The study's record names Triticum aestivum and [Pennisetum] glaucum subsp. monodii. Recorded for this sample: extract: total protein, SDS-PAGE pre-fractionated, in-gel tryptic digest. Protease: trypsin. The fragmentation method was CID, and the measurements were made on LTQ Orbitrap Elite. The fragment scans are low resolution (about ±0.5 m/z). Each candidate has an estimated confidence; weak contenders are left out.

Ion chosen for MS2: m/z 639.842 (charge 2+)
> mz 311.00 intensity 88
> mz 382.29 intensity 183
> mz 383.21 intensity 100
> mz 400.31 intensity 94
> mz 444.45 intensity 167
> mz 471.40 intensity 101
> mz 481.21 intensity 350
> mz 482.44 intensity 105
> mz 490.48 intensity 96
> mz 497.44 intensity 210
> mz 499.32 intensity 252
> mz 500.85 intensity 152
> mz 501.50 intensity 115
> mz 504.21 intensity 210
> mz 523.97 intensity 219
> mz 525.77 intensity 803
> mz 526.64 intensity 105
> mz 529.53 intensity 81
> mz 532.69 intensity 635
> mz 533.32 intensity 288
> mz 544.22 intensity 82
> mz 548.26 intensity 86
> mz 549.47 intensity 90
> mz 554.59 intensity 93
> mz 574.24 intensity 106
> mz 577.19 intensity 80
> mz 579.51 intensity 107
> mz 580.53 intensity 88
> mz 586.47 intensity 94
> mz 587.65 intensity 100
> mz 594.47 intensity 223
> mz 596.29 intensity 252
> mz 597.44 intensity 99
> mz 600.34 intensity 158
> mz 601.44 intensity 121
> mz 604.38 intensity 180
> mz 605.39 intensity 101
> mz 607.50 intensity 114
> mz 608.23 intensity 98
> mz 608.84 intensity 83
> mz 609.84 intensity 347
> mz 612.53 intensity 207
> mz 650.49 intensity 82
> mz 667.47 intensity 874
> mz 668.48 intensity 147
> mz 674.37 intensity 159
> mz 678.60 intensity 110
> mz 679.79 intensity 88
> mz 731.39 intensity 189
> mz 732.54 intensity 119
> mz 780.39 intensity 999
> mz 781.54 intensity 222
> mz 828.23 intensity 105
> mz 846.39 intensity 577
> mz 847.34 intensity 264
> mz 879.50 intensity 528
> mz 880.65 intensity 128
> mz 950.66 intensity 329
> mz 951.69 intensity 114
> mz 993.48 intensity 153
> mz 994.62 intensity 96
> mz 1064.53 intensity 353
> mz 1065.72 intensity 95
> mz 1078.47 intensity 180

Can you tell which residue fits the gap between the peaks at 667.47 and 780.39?
The interval measures 112.92 and matches leucine or isoleucine (L/I), residue mass 113.08.

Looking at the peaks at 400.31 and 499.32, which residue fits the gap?
Spacing 99.01 -> valine (V), residue mass 99.07.

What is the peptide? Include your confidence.
  SLGAAVIYNNEK: 90%

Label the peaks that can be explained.
382.29 [b5-H2O]; 400.31 [b5]; 481.21 [b6-H2O]; 499.32 [b6]; 504.21 [y4]; 594.47 [b7-H2O]; 612.53 [b7]; 667.47 [y5]; 668.48 [y5 iso1]; 780.39 [y6]; 781.54 [y6 iso1]; 879.50 [y7]; 880.65 [y7 iso1]; 950.66 [y8]; 951.69 [y8 iso1]; 1078.47 [y10]

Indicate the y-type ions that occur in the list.
y4, y5, y6, y7, y8 and y10.

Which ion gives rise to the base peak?
The peak at m/z 780.39 comes from y6, that is, the last 6 residues (IYNNEK), charge 1+.

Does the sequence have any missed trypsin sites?
None.